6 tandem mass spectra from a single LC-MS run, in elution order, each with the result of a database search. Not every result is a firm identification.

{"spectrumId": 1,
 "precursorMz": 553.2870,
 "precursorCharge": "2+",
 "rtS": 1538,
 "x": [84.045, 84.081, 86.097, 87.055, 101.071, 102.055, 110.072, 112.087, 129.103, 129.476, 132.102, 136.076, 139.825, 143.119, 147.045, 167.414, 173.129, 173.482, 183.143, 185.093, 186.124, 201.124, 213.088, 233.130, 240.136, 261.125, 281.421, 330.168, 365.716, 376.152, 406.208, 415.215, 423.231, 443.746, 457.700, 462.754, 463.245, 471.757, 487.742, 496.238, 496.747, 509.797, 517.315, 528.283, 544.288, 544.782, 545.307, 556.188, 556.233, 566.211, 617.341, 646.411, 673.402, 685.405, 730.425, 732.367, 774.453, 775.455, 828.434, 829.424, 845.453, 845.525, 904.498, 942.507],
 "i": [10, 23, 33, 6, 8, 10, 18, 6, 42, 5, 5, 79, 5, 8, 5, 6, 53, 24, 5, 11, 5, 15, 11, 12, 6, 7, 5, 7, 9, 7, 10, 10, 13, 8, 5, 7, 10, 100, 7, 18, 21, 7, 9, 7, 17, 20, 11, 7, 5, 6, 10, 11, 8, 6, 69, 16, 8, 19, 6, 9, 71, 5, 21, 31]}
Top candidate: YPDGKREQI
Estimated probability: 95%
Next best: none
Peak labels: 84.045 -> Imm-E-18, 84.081 -> Imm-K-17, 86.097 -> Imm-L/I, 101.071 -> Imm-Q, 102.055 -> Imm-E, 112.087 -> Imm-R-17, 132.102 -> y1, 136.076 -> Imm-Y, 185.093 -> PD-28 internal, 186.124 -> GK internal, 213.088 -> PD internal, 233.130 -> a2, 261.125 -> b2, 365.716 -> y6^2, 376.152 -> b3, 423.231 -> y7^2, 462.754 -> y8-18^2, 463.245 -> y8-17^2, 471.757 -> y8^2, 487.742 -> b8^2, 528.283 -> y4-17, 544.288 -> prec-18^2, 545.307 -> y4, 673.402 -> y5, 730.425 -> y6, 828.434 -> y7-17, 845.453 -> y7, 942.507 -> y8

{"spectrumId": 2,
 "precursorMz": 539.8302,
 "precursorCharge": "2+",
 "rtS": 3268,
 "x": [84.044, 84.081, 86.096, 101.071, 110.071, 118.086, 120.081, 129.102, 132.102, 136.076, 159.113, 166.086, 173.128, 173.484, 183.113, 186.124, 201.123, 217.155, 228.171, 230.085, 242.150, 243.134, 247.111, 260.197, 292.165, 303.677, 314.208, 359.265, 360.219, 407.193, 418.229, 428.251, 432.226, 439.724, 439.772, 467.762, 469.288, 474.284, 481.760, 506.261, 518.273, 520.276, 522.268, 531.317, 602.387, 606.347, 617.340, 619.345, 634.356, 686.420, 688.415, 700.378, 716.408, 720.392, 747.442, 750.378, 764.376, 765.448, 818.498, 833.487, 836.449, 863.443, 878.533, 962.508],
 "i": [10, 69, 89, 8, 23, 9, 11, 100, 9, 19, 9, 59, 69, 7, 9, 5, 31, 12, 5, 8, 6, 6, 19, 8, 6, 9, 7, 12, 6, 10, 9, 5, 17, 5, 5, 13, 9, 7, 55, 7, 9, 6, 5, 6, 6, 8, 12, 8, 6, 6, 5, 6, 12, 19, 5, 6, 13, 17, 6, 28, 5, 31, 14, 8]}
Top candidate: SLIYKDVKL
Estimated probability: 95%
Next best: none
Peak labels: 84.081 -> Imm-K-17, 86.096 -> Imm-L/I, 132.102 -> y1, 136.076 -> Imm-Y, 173.128 -> a2, 183.113 -> b2-18, 201.123 -> b2, 260.197 -> y2, 314.208 -> b3, 359.265 -> y3, 407.193 -> YKD internal, 439.772 -> y7^2, 506.261 -> YKDV internal, 520.276 -> IYKD internal, 531.317 -> prec-17^2, 602.387 -> y5, 720.392 -> b6, 747.442 -> y6-18, 765.448 -> y6, 878.533 -> y7
Looks chimeric with: VM(+15.99)FGGKQVVV (2+), giving 118.086 -> y1, 217.155 -> y2, 247.111 -> b2, 686.420 -> y7, 764.376 -> b7, 833.487 -> y8, 863.443 -> b8, 962.508 -> b9

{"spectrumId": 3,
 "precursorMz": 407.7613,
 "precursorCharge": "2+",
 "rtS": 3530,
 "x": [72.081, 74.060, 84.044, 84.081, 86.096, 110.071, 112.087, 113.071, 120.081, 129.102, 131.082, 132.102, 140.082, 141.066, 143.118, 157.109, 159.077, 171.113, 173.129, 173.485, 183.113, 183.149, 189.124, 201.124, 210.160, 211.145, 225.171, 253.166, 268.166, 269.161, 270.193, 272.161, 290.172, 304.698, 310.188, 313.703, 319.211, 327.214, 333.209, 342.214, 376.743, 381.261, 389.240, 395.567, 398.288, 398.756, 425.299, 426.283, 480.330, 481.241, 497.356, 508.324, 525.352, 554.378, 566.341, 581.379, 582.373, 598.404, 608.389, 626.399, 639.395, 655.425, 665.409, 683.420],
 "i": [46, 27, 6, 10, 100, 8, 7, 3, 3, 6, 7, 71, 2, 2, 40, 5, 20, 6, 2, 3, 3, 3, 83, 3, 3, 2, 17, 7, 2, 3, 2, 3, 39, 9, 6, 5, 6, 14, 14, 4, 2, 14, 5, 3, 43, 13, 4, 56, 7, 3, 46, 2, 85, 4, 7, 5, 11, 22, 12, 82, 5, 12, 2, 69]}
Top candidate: no reliable match

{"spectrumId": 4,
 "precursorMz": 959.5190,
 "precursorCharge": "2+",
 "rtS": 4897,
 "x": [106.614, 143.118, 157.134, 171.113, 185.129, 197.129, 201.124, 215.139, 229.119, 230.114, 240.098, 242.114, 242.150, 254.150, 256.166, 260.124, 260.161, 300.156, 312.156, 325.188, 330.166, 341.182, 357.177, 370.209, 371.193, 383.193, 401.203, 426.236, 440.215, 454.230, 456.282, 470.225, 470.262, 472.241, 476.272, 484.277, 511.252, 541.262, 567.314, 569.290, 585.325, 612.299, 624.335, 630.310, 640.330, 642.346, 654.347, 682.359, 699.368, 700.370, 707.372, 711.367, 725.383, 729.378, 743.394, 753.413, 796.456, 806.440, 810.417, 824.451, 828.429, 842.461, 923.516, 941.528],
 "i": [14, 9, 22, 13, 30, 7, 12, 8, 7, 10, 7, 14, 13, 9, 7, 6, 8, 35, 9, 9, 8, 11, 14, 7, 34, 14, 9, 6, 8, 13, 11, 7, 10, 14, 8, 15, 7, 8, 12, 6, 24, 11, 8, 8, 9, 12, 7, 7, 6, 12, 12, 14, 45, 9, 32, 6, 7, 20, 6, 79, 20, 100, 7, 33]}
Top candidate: unidentified

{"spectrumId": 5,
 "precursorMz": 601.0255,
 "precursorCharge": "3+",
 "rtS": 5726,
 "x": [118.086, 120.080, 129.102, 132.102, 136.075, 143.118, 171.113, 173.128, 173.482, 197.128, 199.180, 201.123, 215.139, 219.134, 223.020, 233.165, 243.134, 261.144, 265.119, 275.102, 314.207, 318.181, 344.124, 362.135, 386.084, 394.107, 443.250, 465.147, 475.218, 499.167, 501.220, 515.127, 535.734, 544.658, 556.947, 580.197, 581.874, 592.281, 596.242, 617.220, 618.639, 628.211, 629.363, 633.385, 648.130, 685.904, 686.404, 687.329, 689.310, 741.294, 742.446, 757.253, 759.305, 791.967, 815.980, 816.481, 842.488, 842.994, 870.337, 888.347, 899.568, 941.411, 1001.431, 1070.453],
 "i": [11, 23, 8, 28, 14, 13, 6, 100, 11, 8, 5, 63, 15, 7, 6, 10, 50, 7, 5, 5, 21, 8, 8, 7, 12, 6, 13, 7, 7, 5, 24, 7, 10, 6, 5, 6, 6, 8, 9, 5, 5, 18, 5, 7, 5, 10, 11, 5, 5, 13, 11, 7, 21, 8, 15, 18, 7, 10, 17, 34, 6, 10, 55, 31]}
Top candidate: no reliable match

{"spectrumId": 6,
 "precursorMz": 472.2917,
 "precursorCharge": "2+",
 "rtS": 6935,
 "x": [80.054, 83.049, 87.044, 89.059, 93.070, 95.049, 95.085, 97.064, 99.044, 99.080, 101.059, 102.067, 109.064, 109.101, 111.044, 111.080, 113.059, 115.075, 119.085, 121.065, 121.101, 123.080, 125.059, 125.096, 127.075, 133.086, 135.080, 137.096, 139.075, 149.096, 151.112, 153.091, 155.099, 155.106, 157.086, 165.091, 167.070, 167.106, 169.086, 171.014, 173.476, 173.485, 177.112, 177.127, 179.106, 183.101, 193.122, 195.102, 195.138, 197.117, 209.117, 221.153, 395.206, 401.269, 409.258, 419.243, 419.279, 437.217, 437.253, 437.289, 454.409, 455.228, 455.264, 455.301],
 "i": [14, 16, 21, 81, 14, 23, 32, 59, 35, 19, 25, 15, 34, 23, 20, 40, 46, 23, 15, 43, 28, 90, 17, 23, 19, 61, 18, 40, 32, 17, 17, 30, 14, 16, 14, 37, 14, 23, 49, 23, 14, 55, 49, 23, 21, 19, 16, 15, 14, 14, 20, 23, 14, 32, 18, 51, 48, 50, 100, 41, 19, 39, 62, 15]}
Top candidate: no reliable match

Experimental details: Sample origin: Homo sapiens. The study characterises the HLA class I immunopeptidome of an Ewing sarcoma cell line expressing HLA-A*02:01 to find presented epitopes of the tumour-associated antigen LOXHD1. Cells were analysed before and after interferon gamma exposure, and the eluted peptides were fractionated into pools before LC-MS. The sample: run type: fraction series; strain: SK-N-MC expressing HLA-A*02:01; material: cells; health: Ewing sarcoma; treatment: interferon gamma; dose: 100 IU/mL; time: 24 h; extract: HLA class I peptides (bb7.2 immunoprecipitation); fraction: 1. Protease treatment was omitted before the peptides were measured. How were the spectra acquired? On Orbitrap Fusion, using HCD.